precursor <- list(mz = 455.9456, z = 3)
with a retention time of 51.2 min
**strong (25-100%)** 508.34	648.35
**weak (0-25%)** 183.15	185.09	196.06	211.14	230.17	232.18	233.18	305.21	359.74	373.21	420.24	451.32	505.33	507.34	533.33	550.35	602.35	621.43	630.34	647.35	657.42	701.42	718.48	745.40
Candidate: [TMTpro]-DLDPIGK[TMTpro] (0.99)
PTMs: a TMTpro tag on the N-terminus and a TMTpro tag on K7
Molecular formula: C49[13C]14H106N10[15N]4O18
Calculated monoisotopic mass: 1364.8161 Da
Precursor error: -0.8 ppm
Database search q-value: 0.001
Organism: Mus musculus
Neutral mass: 1364.815 Da
Order not shown by the fragments: none
Identified fragments: PI-28 internal at 183.15, PI internal at 211.14, intact tag at 305.21, y4^2 at 359.74, b1 at 420.24, y1 at 451.32, a2 at 505.33, y2 at 508.34, b2 at 533.33, y3 at 621.43, b3-18 at 630.34, b3 at 648.35, y4 at 718.48, b4 at 745.40

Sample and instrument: The biological source of the sample is Mus musculus. Experimental condition: extract: streptavidin-enriched biotinylated proteins; fraction: fraction 4. The digesting enzyme was trypsin. Ions fragmented via HCD.